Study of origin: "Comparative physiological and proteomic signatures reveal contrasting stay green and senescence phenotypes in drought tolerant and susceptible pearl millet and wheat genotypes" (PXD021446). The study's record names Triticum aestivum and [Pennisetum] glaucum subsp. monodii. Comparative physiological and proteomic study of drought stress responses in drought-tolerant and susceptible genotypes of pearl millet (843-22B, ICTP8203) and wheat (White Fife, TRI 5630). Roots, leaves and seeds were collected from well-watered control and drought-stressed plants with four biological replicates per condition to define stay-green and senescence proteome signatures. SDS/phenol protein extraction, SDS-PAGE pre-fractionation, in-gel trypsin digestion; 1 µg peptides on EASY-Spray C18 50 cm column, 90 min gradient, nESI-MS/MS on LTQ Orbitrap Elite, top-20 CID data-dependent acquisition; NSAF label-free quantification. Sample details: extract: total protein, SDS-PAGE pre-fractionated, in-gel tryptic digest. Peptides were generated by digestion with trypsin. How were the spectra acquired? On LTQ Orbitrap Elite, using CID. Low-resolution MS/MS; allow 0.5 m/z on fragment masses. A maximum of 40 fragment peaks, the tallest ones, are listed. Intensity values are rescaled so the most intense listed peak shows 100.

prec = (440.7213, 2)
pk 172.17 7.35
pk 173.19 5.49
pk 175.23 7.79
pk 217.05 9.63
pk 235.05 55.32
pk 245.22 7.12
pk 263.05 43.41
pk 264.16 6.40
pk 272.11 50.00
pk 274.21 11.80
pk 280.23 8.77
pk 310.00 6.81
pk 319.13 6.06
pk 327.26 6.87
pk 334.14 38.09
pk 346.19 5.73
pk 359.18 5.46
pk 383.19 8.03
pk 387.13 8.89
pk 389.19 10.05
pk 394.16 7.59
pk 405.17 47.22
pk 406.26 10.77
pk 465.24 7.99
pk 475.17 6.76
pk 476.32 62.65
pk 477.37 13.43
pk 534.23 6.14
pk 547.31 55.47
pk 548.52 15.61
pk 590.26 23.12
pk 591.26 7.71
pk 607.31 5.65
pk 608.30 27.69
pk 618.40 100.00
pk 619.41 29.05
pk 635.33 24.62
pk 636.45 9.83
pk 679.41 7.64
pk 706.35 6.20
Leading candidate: DFAAAMVR (very strong)
PTMs: none | Bond coverage: 6 of 7 | Observed mass: 879.428 Da
Labelled peaks:
pk 172.17 7.35 n/a
pk 173.19 5.49 n/a
pk 175.23 7.79 y1
pk 217.05 9.63 n/a
pk 235.05 55.32 a2
pk 245.22 7.12 b2-H2O
pk 263.05 43.41 b2
pk 264.16 6.40 n/a
pk 272.11 50.00 n/a
pk 274.21 11.80 y2
pk 280.23 8.77 n/a
pk 310.00 6.81 n/a
pk 319.13 6.06 n/a
pk 327.26 6.87 n/a
pk 334.14 38.09 b3
pk 346.19 5.73 n/a
pk 359.18 5.46 n/a
pk 383.19 8.03 y7^2
pk 387.13 8.89 b4-H2O
pk 389.19 10.05 n/a
pk 394.16 7.59 n/a
pk 405.17 47.22 b4 or y3
pk 406.26 10.77 n/a
pk 465.24 7.99 n/a
pk 475.17 6.76 n/a
pk 476.32 62.65 y4
pk 477.37 13.43 y4+i
pk 534.23 6.14 n/a
pk 547.31 55.47 y5
pk 548.52 15.61 n/a
pk 590.26 23.12 n/a
pk 591.26 7.71 n/a
pk 607.31 5.65 b6
pk 608.30 27.69 n/a
pk 618.40 100.00 y6
pk 619.41 29.05 y6+i
pk 635.33 24.62 n/a
pk 636.45 9.83 n/a
pk 679.41 7.64 n/a
pk 706.35 6.20 b7